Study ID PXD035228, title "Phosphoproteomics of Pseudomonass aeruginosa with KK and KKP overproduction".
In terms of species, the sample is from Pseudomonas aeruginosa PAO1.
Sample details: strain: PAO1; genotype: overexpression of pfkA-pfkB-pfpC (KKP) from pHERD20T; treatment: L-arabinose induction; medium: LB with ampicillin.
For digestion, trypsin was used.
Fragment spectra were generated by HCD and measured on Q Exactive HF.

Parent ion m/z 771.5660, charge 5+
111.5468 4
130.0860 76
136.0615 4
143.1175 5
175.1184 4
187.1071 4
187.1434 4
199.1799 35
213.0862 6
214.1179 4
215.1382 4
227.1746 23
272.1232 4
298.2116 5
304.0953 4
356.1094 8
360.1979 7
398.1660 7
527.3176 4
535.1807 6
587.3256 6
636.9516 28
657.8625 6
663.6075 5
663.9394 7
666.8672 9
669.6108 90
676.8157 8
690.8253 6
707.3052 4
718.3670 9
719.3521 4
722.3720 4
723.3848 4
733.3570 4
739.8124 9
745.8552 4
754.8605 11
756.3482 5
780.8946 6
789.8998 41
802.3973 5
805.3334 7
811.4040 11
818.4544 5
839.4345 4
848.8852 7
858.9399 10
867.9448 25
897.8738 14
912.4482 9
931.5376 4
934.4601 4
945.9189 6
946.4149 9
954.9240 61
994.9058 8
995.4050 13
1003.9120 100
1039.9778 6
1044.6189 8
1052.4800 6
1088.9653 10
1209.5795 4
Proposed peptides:
#1 LLATQPHGLISGSGMDVGLPDGQMGNS(ph)EVGHMNLGAGR (prob. 99%)
Modifications: phosphorylation on S27 | Calculated mass: 3852.7747 Da | Error: +4.9 ppm | From protein: 2,3-bisphosphoglycerate-independent phosphoglycerate mutase (gpmI, Q9HU53) | Residues whose order the peaks leave open: T4-Q5, P6-G8, S11-G14, M15-D16, P20-D21, G22-Q23, G25-V29, G30-H31, N33-L34, G35-G37
Labelled peaks:
111.5468 4 none
130.0860 76 none
136.0615 4 none
143.1175 5 none
175.1184 4 y1
187.1071 4 none
187.1434 4 none
199.1799 35 a2
213.0862 6 internal PD
214.1179 4 none
215.1382 4 none
227.1746 23 b2
272.1232 4 internal DVG
298.2116 5 b3
304.0953 4 internal GMD
356.1094 8 none
360.1979 7 y4
398.1660 7 internal PDGQ
527.3176 4 b5
535.1807 6 none
587.3256 6 y6
636.9516 28 none
657.8625 6 b14-H2O^2
663.6075 5 none
663.9394 7 none
666.8672 9 b14^2
669.6108 90 y19^3
676.8157 8 none
690.8253 6 y14-H3PO4^2
707.3052 4 y20^3
718.3670 9 y7
719.3521 4 none
722.3720 4 none
723.3848 4 b15-H2O^2
733.3570 4 none
739.8124 9 y14^2
745.8552 4 none
754.8605 11 none
756.3482 5 y15-H3PO4^2
780.8946 6 b16-H2O^2
789.8998 41 b16^2
802.3973 5 none
805.3334 7 y15^2
811.4040 11 none
818.4544 5 b8
839.4345 4 b17^2
848.8852 7 y17-H3PO4^2
858.9399 10 b18-H2O^2
867.9448 25 b18^2
897.8738 14 y17^2
912.4482 9 y9
931.5376 4 b9
934.4601 4 none
945.9189 6 none
946.4149 9 none
954.9240 61 y19-H3PO4^2
994.9058 8 y19-H2O^2
995.4050 13 y19-NH3^2
1003.9120 100 y19^2
1039.9778 6 y21-H3PO4^2
1044.6189 8 b10
1052.4800 6 none
1088.9653 10 y21^2
1209.5795 4 y12-H3PO4